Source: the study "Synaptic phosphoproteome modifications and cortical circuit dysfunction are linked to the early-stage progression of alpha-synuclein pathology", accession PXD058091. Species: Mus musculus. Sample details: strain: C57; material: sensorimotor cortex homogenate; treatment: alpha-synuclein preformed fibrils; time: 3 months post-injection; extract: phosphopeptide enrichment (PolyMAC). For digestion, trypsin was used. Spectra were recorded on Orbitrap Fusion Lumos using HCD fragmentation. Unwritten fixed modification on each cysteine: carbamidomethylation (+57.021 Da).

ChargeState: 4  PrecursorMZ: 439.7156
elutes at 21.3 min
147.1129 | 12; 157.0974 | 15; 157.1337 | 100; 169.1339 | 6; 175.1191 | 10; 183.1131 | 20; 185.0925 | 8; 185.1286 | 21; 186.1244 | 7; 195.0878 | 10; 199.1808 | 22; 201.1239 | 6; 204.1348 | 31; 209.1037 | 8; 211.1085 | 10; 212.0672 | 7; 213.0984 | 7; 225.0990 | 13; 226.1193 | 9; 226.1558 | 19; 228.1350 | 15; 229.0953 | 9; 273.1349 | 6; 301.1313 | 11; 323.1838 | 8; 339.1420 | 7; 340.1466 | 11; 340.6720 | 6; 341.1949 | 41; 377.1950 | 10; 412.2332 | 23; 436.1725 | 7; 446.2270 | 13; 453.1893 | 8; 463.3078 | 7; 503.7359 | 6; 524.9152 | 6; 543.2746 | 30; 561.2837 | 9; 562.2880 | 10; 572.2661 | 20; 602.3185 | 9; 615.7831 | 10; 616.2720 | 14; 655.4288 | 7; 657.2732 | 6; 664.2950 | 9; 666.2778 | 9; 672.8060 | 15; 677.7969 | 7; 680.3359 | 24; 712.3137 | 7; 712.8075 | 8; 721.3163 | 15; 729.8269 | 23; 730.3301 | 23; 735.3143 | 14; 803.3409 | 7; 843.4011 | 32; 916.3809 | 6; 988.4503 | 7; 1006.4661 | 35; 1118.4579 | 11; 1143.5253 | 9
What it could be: {"ALLNNSHYYHMAHGK": 0.99}
Mass error: +1.2 ppm
Matched intensity: 63%
Cleavages seen: 12 of 14
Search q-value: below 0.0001
Protein match: Dihydrolipoyl dehydrogenase, mitochondrial (Dld, O08749)
Protein positions: 90-104
Order not shown by the fragments: A1-L2
Marked peaks:
147.1129,y1
157.1337,a2
185.1286,b2
186.1244,y2-H2O
195.0878,int. HG
204.1348,y2
209.1037,int. AH
225.0990,int. SH
228.1350,int. LN
229.0953,int. NN
273.1349,int. HY-CO
301.1313,int. HY
323.1838,y3-H2O
339.1420,int. NSH
340.1466,int. HMA
340.6720,y6^2
341.1949,y3
412.2332,y4
453.1893,int. NNSH
503.7359,y8^2
543.2746,y5
572.2661,y9^2
615.7831,y10^2
680.3359,y6
721.3163,y12-NH3^2
729.8269,y12^2
730.3301,y12^2 iso1
843.4011,y7
1006.4661,y8
1143.5253,y9